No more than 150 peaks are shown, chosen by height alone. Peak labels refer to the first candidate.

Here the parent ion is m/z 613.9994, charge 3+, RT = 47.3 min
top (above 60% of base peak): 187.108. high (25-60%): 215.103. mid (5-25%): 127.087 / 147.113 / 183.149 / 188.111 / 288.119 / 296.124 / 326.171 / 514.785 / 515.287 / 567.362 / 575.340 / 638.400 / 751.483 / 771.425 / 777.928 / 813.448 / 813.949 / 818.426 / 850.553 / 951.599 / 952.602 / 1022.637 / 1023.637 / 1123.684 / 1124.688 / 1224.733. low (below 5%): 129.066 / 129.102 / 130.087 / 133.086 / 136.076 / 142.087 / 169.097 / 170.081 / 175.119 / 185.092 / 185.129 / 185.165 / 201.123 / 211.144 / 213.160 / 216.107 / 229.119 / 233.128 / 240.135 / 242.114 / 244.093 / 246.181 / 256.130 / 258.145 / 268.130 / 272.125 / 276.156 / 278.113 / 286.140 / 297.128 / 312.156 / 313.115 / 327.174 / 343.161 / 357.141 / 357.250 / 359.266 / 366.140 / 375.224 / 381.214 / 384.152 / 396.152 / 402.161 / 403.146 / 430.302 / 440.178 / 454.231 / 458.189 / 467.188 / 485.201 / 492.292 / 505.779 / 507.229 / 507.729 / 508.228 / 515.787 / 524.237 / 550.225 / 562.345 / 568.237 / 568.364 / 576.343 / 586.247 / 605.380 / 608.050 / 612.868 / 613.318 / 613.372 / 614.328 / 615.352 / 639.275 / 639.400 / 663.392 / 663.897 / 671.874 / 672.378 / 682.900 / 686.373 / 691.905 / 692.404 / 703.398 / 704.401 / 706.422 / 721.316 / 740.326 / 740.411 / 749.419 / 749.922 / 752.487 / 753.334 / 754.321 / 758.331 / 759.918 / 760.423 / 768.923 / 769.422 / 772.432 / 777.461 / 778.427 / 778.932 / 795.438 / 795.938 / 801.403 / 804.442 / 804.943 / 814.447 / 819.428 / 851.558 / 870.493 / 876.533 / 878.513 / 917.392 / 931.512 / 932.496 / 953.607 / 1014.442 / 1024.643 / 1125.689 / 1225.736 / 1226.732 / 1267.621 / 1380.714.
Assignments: 147.113 (y1 +K) | 246.181 (y2 +V) | 359.266 (y3 +I) | 430.302 (y4 +A) | 567.362 (y5 +H) | 638.400 (y6 +A) | 751.483 (y7 +L) | 850.553 (y8 +V) | 951.599 (y9 +T) | 1022.637 (y10 +A) | 1123.684 (y11 +T) | 562.345 (y11++) | 1224.733 (y12 +T) | 663.392 (y13++ +T) | 691.905 (y14++ +G) | 749.419 (y15++ +D) | 777.928 (y16++ +G) | 813.448 (y17++ +A) | 215.103 (b2 +DV) | 286.140 (b3 +A) | 343.161 (b4 +G) | 458.189 (b5 +D) | 129.102 (y1-H2O) | 130.087 (y1-NH3) | 682.900 (y14-H2O++) | 740.411 (y15-H2O++) | 768.923 (y16-H2O++) | 804.442 (y17-H2O++) | 268.130 (b3-H2O) | 440.178 (b5-H2O) | 187.108 (a2) | 258.145 (a3) | 129.066 (int(AG)) | 185.129 (int(LA)) | 185.165 (int(VL-CO)) | 201.123 (int(TV)) | 213.160 (int(VL)) | 244.093 (int(AGD)) | 188.111 (a2 13C) | 216.107 (b2 13C) | 568.364 (y5 13C) | 639.400 (y6 13C) | 663.897 (y13++ 13C) | 692.404 (y14++ 13C) | 749.922 (y15++ 13C) | 752.487 (y7 13C) | 769.422 (y16-H2O++ 13C) | 778.427 (y16++ 13C) | 778.932 (y16++ 13C2) | 804.943 (y17-H2O++ 13C) | 813.949 (y17++ 13C) | 814.447 (y17++ 13C2) | 851.558 (y8 13C) | 952.602 (y9 13C) | 953.607 (y9 13C2) | 1023.637 (y10 13C) | 1024.643 (y10 13C2) | 1124.688 (y11 13C) | 1125.689 (y11 13C2) | 1225.736 (y12 13C) | 1226.732 (y12 13C2)
Rank 1: DVAGDGTTTATVLAHAIVK
Conf.: near certain
Close rivals: none
Modifications: none | Chemical formula: C79H134N22O28 | Theoretical neutral mass: 1838.9738 Da | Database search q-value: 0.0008 | From protein: Chaperonin GroEL 1 (groEL1, Q05972) | Measured neutral mass: 1838.976 Da | Cleavage: one end was not made by the enzyme | Order not fixed by the main ion series: D1-V2

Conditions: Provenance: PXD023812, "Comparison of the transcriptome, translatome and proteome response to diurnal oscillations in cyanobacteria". Source organism: Synechocystis sp. PCC 6803 substr. GT-I. Experimental condition: strain: PCC 6803 substrain GT-I; material: cells; medium: BG-11; setting: turbidostat photobioreactor, artificial day-night light regime, 7% CO2. Digestion was done with trypsin. The peptide ions were fragmented by HCD; the mass spectrometer was Q Exactive HF.